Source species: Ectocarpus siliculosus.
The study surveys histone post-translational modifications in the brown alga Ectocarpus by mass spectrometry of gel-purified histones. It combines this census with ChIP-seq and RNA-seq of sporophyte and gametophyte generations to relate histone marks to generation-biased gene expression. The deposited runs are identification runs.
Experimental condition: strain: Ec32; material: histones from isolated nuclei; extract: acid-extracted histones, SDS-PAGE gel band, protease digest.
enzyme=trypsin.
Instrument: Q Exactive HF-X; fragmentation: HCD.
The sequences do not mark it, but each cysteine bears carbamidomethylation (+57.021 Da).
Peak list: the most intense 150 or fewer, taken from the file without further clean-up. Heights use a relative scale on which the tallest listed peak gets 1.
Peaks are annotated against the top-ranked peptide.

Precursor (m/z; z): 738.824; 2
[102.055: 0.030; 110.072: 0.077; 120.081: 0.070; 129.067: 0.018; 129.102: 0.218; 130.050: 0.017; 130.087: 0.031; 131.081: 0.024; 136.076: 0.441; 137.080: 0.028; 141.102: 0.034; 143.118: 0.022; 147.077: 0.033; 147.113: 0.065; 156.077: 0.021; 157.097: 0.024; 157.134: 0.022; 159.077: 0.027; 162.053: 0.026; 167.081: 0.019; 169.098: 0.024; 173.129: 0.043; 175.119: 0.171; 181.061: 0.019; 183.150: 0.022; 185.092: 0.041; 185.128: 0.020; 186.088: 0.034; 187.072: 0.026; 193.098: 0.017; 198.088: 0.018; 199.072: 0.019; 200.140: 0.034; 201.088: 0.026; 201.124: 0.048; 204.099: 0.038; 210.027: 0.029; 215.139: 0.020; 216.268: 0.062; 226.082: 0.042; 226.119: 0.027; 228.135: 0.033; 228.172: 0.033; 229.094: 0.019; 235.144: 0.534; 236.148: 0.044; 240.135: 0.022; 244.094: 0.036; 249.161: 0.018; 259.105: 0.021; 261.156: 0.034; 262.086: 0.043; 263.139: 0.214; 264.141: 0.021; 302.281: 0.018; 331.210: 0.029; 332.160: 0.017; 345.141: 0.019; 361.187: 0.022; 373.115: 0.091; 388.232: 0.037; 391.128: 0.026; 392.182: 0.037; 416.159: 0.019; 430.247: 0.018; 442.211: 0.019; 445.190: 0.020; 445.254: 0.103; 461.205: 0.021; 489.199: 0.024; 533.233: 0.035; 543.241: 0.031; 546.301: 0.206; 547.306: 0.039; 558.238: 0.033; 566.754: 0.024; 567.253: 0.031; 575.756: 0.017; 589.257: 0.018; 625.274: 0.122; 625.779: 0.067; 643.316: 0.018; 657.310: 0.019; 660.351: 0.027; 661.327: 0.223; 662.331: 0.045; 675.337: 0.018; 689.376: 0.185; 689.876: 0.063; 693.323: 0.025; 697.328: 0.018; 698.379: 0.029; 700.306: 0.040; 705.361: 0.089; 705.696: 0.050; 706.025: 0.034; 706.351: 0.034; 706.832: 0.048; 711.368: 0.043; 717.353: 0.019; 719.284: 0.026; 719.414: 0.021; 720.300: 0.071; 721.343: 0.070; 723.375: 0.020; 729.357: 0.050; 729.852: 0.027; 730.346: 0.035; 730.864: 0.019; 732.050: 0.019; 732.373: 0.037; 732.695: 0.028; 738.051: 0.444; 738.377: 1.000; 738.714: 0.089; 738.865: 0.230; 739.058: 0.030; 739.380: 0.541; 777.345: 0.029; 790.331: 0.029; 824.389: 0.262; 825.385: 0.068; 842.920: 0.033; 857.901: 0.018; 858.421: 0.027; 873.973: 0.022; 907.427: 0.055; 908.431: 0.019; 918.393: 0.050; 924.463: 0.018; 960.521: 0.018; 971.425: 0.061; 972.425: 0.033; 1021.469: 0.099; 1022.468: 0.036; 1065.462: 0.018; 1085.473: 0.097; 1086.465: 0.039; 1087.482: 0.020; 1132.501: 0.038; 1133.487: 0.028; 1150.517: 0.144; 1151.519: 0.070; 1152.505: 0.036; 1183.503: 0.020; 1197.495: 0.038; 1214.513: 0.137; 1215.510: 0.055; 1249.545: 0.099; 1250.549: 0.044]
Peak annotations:
m/z 102.055: immonium E
m/z 129.102: int(GV-CO)
m/z 131.081: int(TG-CO)
m/z 136.076: immonium Y
m/z 137.080: immonium Y isotope
m/z 157.097: int(GV)
m/z 159.077: int(TG)
m/z 175.119: y(1)+
m/z 226.082: int(EN-H2O)
m/z 235.144: a(2)+
m/z 236.148: a(2)+ isotope
m/z 244.094: int(EN)
m/z 262.086: int(NM(+15.99))
m/z 263.139: b(2)+
m/z 264.141: b(2)+ isotope
m/z 331.210: y(3)+
m/z 373.115: int(ENM(+15.99)-H2O)
m/z 388.232: y(4)+
m/z 391.128: int(ENM(+15.99))
m/z 392.182: b(3)+
m/z 445.254: y(5)+
m/z 489.199: b(4)-NH3+
m/z 543.241: y(10)++
m/z 546.301: y(6)+
m/z 547.306: y(6)+ isotope
m/z 643.316: y(7)-H2O+
m/z 661.327: y(7)+
m/z 662.331: y(7)+ isotope
m/z 706.832: precursor-CH4SO++
m/z 824.389: y(8)+
m/z 825.385: y(8)+ isotope
m/z 907.427: y(9)-CH4SO+
m/z 908.431: y(9)-CH4SO+ isotope
m/z 971.425: y(9)+
m/z 972.425: y(9)+ isotope
m/z 1021.469: y(10)-CH4SO+
m/z 1022.468: y(10)-CH4SO+ isotope
m/z 1085.473: y(10)+
m/z 1150.517: y(11)-CH4SO+
m/z 1151.519: y(11)-CH4SO+ isotope
m/z 1197.495: y(11)-NH3+
m/z 1214.513: y(11)+
m/z 1215.510: y(11)+ isotope
Likeliest peptide: YVENM(+15.99)YDTGGGVR - very strong, 99%
Calculated mass: 1475.6351 Da
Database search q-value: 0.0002
Protein: ENTH domain-containing protein (Esi_0279_0032, D7FUU7)
Residues: 114-126
Species: Ectocarpus siliculosus
Stretches of unproven order: Y1-V2, G11-V12